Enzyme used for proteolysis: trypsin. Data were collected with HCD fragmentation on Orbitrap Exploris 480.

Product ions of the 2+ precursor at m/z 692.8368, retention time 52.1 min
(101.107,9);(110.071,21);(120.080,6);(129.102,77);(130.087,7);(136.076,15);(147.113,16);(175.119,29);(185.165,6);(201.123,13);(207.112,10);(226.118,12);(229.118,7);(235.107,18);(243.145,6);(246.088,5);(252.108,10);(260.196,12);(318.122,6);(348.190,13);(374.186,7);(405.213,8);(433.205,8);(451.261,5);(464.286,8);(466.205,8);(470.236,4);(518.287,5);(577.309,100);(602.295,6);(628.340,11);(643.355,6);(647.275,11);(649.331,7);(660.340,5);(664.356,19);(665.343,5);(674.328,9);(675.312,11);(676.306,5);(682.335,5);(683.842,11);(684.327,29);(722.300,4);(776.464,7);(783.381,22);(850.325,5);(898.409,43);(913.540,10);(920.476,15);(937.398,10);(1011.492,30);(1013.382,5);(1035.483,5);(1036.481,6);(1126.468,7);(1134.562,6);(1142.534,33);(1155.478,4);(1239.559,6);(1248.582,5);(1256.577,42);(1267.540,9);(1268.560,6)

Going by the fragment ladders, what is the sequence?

The neutral mass is 1383.659 Da for the 2+ precursor at m/z 692.8368.

y series, read from the C-terminus, starting from water plus a proton (19.018):
y1 175.119: +156.101 = R
y? 682.335: +507.216 = a gap, not read here
y? 783.381: +101.046 = T
y? 898.409: +115.028 = D
y? 1011.492: +113.083 = L/I
y? 1142.534: +131.042 = M
y? 1256.577: +114.043 = N
From: last y ion; to: whole peptide (MH+); difference: 128.09 = K

The b-ion series, read from the N-terminus, with a start of 1.007 (one proton):
b2 243.145: +242.138 = a mass that would fit E + L/I, or K + N
b3 374.186: +131.041 = M
b5 602.295: +228.109 = a mass that would fit D + L/I, or E + V, or M + P

These steps get as far as KNMLDT<507.216>R, leaving the gaps open. I and L are not distinguished.

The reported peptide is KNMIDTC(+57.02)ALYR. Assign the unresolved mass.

C(+57.02)ALY weighs 507.215, for the gap of 507.216.
The peptide's calculated mass is 1383.664 Da.

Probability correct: 99%
Explained peaks: 101.107 is a1, 136.076 is Y immonium, 175.119 is y1, 226.118 is b2-NH3, 243.145 is b2, 348.190 is int(ALY), 374.186 is b3, 602.295 is b5, 682.335 is y5, 684.327 is precursor-NH3^2, 783.381 is y6, 898.409 is y7, 1011.492 is y8, 1142.534 is y9, 1239.559 is y10-NH3, 1256.577 is y10